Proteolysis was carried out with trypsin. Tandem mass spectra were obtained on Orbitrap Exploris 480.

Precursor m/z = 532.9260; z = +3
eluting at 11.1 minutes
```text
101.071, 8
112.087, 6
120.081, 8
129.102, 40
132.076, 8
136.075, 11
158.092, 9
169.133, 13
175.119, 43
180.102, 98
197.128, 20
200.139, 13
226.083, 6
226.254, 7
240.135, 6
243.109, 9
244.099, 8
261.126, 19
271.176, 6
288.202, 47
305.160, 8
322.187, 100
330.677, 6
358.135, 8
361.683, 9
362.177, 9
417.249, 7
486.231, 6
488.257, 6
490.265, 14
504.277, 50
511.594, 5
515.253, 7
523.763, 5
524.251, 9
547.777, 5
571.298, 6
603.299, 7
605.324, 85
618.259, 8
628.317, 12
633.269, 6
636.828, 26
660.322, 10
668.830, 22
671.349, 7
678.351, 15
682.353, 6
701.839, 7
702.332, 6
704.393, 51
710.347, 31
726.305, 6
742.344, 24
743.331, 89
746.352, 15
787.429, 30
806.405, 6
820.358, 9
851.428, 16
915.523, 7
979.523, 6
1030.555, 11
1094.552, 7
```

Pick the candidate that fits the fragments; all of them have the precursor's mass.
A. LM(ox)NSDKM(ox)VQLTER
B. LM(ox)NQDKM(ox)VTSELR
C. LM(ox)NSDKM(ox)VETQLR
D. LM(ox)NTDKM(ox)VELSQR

The answer is B, LM(ox)NQDKM(ox)VTSELR. The b and y ion matches total 4 for A, 16 for B, 5 for C and 4 for D.

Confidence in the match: 0.90
Explained peaks: 605.32 y5; 704.39 y6; 504.28 y4; 288.20 y2; 175.12 y1; 710.35 y12-64^2; 787.43 y7-64; 636.83 y11-64^2; 742.34 y12^2; 668.83 y11^2; 197.13 b2-64; 261.13 b2; 851.43 y7; 746.35 b6; 490.27 y8^2; 1030.56 y9-64; 660.32 y11-17^2; 158.09 y1-17; 358.14 int(NQD); 101.07 Q immonium; 618.26 b5; 603.30 y10-17^2; 915.52 y8-64; 417.25 y3; 1094.55 y9; 271.18 y2-17; 682.35 b6-64; 112.09 R-17 immonium; 979.52 y8; 486.23 int(NQDK); 511.59 precursor-64^3; 547.78 y9^2